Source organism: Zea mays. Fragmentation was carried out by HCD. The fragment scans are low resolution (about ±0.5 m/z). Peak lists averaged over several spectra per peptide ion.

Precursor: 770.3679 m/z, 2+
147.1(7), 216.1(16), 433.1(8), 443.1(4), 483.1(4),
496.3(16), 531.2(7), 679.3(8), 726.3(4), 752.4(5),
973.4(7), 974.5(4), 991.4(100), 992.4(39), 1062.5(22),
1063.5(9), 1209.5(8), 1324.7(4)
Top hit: TNDFAPQSGSSSITK [90%]
Calculated mass: 1538.7213 Da; Share of listed intensity explained: 90%; Bond coverage: 6 of 14; Stretches of unproven order: T1-N2, P6-S8, G9-T14
Ions assigned: 147.1 [y1 +K], 679.3 [y7], 991.4 [y10 +PQS], 496.3 [y10^2], 1062.5 [y11 +A], 1209.5 [y12 +F], 1324.7 [y13 +D], 216.1 [b2 +TN], 973.4 [y10-18], 531.2 [b5-18], 992.4 [y10+i], 1063.5 [y11+i]